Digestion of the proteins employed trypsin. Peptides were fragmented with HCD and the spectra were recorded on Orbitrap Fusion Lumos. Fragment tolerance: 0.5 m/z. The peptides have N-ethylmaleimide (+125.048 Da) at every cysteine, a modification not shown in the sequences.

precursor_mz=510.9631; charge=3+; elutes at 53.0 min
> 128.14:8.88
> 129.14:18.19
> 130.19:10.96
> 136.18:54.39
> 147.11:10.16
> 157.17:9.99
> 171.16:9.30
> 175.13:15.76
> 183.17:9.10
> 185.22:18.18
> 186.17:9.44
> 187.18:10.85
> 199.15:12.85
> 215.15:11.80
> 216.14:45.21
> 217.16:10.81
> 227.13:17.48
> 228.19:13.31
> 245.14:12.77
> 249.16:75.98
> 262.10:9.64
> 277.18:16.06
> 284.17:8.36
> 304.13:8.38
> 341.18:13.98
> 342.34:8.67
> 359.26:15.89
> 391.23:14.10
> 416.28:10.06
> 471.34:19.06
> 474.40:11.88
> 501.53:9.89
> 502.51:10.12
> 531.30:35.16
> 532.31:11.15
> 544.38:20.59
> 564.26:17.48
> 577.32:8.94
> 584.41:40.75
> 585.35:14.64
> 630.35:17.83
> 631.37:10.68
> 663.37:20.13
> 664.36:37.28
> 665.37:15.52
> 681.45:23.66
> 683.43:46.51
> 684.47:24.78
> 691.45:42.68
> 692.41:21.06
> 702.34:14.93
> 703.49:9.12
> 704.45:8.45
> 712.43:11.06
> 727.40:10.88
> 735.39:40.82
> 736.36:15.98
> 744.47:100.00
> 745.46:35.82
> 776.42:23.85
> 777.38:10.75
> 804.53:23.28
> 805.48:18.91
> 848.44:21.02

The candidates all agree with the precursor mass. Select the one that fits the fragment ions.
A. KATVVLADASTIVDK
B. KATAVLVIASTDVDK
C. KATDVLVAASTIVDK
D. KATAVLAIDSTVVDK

B.

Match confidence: near certain, 99%
Fragment ions: b7 = 683.43, y7 = 735.39, b6 = 584.41, y6 = 664.36, b7 iso1 = 684.47, y8 = 848.44, b5 = 471.34, y1-H2O = 129.14, y7 iso1 = 736.36, y6 iso1 = 665.37, b6 iso1 = 585.35, y2-NH3 = 245.14, y9^2 = 474.40, y1 = 147.11, y2 = 262.10, b2-NH3 = 183.17, y5 = 577.32, b3-NH3 = 284.17